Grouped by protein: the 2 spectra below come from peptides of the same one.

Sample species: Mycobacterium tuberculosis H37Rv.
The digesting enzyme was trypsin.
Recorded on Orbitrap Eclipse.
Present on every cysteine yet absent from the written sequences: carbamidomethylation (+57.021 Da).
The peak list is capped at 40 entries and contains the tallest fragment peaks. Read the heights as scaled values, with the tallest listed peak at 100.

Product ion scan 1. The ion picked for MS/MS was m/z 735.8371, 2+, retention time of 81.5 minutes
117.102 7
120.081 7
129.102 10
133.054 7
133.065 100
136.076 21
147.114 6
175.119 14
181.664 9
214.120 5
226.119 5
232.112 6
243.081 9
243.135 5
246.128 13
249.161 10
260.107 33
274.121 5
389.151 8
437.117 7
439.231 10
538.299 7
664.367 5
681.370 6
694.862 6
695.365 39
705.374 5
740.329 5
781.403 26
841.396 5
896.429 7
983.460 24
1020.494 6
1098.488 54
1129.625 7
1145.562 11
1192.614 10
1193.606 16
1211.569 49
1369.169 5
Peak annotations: 175.119 is y1 +R; 439.231 is y3 +TY; 538.299 is y4 +V; 781.403 is y6 +GW; 896.429 is y7 +D; 983.460 is y8 +S; 1098.488 is y9 +D; 1211.569 is y10 +I; 260.107 is b2 +VC; 232.112 is a2; 246.128 is internal CI-CO; 274.121 is internal CI; 389.151 is internal CID; 136.076 is immonium Y
ID: VCIDSDGWVTYR
Conf.: high

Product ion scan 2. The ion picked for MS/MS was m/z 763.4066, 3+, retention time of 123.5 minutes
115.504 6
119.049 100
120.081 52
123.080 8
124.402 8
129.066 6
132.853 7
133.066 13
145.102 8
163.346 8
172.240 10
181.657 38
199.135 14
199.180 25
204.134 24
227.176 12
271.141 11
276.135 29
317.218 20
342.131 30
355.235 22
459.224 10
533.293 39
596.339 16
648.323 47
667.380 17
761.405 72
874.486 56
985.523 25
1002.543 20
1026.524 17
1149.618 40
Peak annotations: 204.134 is y2 +GK; 317.218 is y3 +L; 533.293 is y5 +SE; 648.323 is y6 +D; 761.405 is y7 +I; 874.486 is y8 +L; 1002.543 is y9 +Q; 1149.618 is y10 +F; 227.176 is b2 +LI; 355.235 is b3 +Q; 1026.524 is b10; 985.523 is y9-NH3; 667.380 is b7-H2O; 199.180 is a2; 271.141 is internal QAA; 276.135 is internal FQ; 342.131 is internal PDE; 120.081 is immonium F
ID: LIQAASTPDEIFQLIDSELGK
Conf.: high

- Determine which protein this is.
  p-hydroxybenzoic acid--AMP ligase FadD22 (fadD22, P9WQ61).

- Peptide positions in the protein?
  VCIDSDGWVTYR (373-384), LIQAASTPDEIFQLIDSELGK (685-705).

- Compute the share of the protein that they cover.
  5% (33 of 705 residues).